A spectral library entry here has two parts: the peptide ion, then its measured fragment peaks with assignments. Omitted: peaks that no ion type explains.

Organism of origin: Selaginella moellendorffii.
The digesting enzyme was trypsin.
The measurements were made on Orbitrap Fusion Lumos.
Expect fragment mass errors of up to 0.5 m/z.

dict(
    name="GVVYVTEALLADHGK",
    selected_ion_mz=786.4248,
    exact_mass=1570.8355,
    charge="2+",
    data=[(456.4,135,"y4"),(527.4,252,"y5"),(640.6,278,"y6"),(708.8,556,"y13^2+"),(730.5,124,"b7-H2O"),(753.7,724,"y7"),(777.6,571,"prec-H2O^2+"),(819.7,145,"b8"),(824.8,348,"y8"),(914.8,149,"b9-H2O"),(932.7,189,"b9"),(953.8,354,"y9"),(1036.8,133,"y10-H2O"),(1045.9,121,"b10"),(1054.8,999,"y10"),(1055.9,388,"y10 M+1"),(1153.8,302,"y11"),(1154.8,135,"y11 M+1"),(1316.9,199,"y12"),(1369.0,115,"b13")]
)
Assignment confidence: 0.99

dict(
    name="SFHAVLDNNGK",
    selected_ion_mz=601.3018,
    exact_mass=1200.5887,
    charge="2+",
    data=[(372.2,184,"b3"),(373.3,44,"b3 M+1"),(432.3,90,"y4"),(443.3,223,"b4"),(484.5,999,"y9^2+"),(514.5,46,"a5"),(530.4,94,"y5-NH3"),(542.4,229,"b5"),(543.4,72,"b5 M+1"),(547.4,191,"y5"),(548.4,42,"y5 M+1"),(592.7,817,"prec-H2O^2+"),(655.5,86,"b6"),(660.5,368,"y6"),(661.6,70,"y6 M+1"),(759.6,406,"y7"),(760.6,136,"y7 M+1"),(770.6,116,"b7"),(830.6,553,"y8"),(831.7,157,"y8 M+1")]
)
Assignment confidence: 0.99

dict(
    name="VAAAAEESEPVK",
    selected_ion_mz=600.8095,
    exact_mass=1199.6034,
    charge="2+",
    data=[(242.2,116,"b3"),(343.3,154,"y3"),(384.4,121,"b5"),(472.4,147,"y4"),(542.4,148,"y5-NH3 or y11-H2O^2+"),(551.4,125,"y11^2+"),(559.4,370,"y5"),(592.2,999,"prec-H2O^2+"),(642.5,133,"b7"),(688.6,181,"y6"),(689.5,96,"y6 M+1"),(711.4,100,"b8-H2O"),(729.5,149,"b8"),(817.6,539,"y7"),(818.6,119,"y7 M+1"),(840.5,99,"b9-H2O"),(858.6,192,"b9"),(859.7,130,"b9 M+1"),(888.6,464,"y8"),(889.8,211,"y8 M+1"),(959.7,167,"y9"),(960.7,122,"y9 M+1"),(1030.7,285,"y10"),(1031.8,146,"y10 M+1")]
)
Assignment confidence: 0.99